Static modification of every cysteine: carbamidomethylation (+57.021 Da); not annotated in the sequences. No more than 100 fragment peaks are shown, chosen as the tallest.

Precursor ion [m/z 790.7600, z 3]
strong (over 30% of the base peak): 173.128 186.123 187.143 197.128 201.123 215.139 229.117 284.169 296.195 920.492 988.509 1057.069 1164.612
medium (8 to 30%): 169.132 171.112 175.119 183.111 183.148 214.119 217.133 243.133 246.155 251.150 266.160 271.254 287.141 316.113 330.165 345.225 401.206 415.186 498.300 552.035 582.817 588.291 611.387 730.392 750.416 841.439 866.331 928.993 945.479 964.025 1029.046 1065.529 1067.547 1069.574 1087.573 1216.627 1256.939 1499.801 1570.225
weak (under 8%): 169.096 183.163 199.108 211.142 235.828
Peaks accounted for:
mz,ion
187.143,a2
197.128,b2-H2O
215.139,b2
266.160,y2-H2O
284.169,y2
296.195,b3-H2O
316.113,int. EAD
330.165,int. TVE
498.300,y4
611.387,y5
750.416,y13^2
841.439,y7
964.025,y17^2
988.509,y8
1069.574,y9-H2O
1087.573,y9
1499.801,y13
Best hit: LTVEADLQGLNKVFDDLTLHK via the M+1 peak 0.90
From protein: Keratin, type I cytoskeletal 20 (KRT20, P35900); Location: 167-187

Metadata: The sample originates from Homo sapiens. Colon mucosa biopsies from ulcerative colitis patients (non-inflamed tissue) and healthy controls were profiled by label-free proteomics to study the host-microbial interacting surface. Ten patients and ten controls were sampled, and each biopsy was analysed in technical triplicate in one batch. Sample details: material: colon mucosa biopsy (sigmoid); clinical group: ulcerative colitis (non-inflamed tissue); method: nanoLC C18, Q Exactive Plus, positive DDA, label-free. Cleavage enzyme: trypsin. Fragmentation method: HCD.